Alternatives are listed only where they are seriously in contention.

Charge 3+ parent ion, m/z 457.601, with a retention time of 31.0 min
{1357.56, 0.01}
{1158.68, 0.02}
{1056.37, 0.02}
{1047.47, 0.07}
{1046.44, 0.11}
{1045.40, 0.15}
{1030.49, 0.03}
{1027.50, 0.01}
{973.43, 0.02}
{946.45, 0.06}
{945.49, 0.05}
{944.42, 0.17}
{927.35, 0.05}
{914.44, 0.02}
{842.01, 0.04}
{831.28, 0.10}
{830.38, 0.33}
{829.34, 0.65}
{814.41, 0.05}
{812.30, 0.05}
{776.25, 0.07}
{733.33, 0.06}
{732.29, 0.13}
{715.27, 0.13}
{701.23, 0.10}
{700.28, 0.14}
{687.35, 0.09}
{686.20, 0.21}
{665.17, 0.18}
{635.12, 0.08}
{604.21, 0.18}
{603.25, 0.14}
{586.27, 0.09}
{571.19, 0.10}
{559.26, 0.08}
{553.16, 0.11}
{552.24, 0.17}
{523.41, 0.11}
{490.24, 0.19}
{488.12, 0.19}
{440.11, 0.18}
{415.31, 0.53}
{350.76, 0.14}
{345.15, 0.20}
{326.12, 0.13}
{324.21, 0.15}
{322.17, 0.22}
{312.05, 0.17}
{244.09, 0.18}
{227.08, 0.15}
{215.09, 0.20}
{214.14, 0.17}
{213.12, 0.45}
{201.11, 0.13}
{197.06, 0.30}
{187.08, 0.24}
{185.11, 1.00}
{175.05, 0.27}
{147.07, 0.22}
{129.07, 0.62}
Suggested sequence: IVLTDPEINTKK
Confidence in the match: 0.99
Alternatives: nothing close
Modifications: none | Chemical formula: C61H107N15O20 | Intensity explained: 52% | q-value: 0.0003
Interpreted peaks:
- 129.07: y1-H2O
- 147.07: y1
- 185.11: a2
- 213.12: b2
- 326.12: b3
- 415.31: y7 2+
- 490.24: y4
- 523.41: y9 2+
- 586.27: y5-NH3
- 603.25: y5
- 732.29: y6
- 733.33: y6 13C
- 812.30: y7-NH3
- 829.34: y7
- 830.38: y7 13C
- 927.35: y8-NH3
- 944.42: y8
- 945.49: y8 13C
- 1027.50: y9-H2O
- 1045.40: y9
- 1046.44: y9 13C
- 1158.68: y10

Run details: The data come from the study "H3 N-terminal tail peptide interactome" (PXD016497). The sample is from Xenopus laevis. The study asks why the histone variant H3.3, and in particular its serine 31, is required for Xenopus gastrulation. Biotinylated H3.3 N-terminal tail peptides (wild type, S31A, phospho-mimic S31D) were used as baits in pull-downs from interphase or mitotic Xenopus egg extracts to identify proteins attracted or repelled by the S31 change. Sample conditions: material: egg extract; extract: biotinylated H3.3 N-terminal tail peptide pull-down, streptavidin beads. Digested with trypsin. Mass spectrometer Orbitrap Fusion, fragmentation HCD. The fragment scans are low resolution (about ±0.5 m/z).